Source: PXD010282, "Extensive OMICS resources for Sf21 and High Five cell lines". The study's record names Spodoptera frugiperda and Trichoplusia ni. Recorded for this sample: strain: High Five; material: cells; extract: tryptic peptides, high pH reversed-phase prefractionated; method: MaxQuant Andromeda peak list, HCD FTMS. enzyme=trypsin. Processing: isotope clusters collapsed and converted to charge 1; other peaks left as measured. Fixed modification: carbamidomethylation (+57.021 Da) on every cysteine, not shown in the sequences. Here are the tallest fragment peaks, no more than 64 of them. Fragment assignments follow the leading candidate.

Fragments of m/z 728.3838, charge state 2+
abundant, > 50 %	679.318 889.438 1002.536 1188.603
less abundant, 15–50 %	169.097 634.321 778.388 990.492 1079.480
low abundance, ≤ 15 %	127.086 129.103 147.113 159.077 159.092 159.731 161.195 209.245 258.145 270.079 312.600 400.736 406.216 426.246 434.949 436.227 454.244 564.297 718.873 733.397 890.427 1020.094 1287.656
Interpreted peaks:
imm(W)	159.092
b2	169.097
a4	426.246
b4	454.244
y9	889.438
y11	1188.603
y12	1287.656
Interpretation: APVWIGGESEALAR (prob. 90%)
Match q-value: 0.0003
Source protein: Cryptochrome-1-like isoform X1 (LOC113492690, A0A7E5VCR5)
Location: 263-276
Taxon: Trichoplusia ni
Precursor neutral mass: 1454.753 Da